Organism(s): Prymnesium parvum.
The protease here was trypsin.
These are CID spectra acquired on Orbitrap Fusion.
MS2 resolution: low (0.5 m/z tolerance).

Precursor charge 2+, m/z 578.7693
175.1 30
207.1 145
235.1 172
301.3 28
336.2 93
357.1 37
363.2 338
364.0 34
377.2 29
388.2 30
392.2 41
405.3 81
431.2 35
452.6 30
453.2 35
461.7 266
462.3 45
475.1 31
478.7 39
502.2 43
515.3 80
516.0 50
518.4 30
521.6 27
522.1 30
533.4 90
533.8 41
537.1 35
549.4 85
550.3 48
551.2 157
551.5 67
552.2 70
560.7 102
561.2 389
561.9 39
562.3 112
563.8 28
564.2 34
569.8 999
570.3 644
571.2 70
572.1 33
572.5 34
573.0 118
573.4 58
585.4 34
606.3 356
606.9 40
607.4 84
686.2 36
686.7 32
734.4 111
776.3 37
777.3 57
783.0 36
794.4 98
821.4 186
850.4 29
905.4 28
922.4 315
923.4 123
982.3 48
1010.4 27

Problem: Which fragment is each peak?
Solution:
| m/z | ion |
|---|---|
| 175.1 | y1 |
| 363.2 | y3 |
| 549.4 | y4 |
| 606.3 | y5 |
| 734.4 | y6 |
| 821.4 | y7 |
| 922.4 | y8 |
| 461.7 | y8^2+ |
| 235.1 | b2 |
| 336.2 | b3 |
| 551.2 | b5 |
| 794.4 | b7 |
| 905.4 | y8-NH3 |
| 405.3 | b4-H2O |
| 533.4 | b5-H2O |
| 776.3 | b7-H2O |
| 777.3 | b7-NH3 |
| 207.1 | a2 |
| 569.8 | parent-H2O^2+ |
| 923.4 | y8 13C |

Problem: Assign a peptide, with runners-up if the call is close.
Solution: YATSQGWSTR
Estimated confidence: very high

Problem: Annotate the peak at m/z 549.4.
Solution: m/z 549.4 represents y4, namely the last 4 residues (WSTR), charge 1+.

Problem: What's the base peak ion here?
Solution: The m/z 569.8 peak is parent-H2O^2+, meaning the whole peptide after loss of water.